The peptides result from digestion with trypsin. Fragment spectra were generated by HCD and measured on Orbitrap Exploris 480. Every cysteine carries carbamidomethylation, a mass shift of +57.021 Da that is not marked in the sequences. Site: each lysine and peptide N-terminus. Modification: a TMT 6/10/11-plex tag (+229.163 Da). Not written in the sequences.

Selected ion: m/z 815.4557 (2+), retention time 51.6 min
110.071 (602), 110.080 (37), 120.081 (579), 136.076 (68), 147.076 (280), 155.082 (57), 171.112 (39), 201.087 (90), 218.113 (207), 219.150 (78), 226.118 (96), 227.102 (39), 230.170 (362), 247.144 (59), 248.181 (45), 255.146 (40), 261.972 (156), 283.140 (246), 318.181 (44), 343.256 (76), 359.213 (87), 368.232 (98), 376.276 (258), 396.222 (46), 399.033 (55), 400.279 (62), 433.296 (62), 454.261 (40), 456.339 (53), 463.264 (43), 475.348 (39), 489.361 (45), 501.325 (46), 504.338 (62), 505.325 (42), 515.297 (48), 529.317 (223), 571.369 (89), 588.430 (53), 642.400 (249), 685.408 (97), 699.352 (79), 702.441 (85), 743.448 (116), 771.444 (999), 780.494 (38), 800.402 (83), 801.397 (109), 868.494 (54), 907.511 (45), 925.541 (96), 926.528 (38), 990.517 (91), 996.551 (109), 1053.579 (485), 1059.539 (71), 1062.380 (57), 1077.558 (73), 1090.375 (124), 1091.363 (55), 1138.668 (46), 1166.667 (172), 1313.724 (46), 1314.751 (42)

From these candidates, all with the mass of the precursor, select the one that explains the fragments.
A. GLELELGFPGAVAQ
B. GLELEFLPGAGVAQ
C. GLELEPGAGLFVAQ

GLELEPGAGLFVAQ, candidate C. Count of matched b and y ions: 7 for A, 7 for B and 11 for C.

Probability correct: 0.99
Peak assignments: b(5) at 771.444; imm. F at 120.081; b(9) at 1053.579; tag ion at 230.170; y(1) at 147.076; b(4) at 642.400; internal-PGAG at 283.140; b(3) at 529.317; y(2) at 218.113; b(10) at 1166.667; a(5) at 743.448; b(8) at 996.551; internal-PGA at 226.118; y(2)-NH3 at 201.087; internal-FV-CO at 219.150; b(2) at 400.279; internal-FV at 247.144; internal-PG at 155.082; b(6) at 868.494; a(3) at 501.325; a(10) at 1138.668; internal-PGAGL at 396.222; b(11) at 1313.724; b(7)-H2O at 907.511; internal-GLF at 318.181; internal-EP at 227.102; internal-GL at 171.112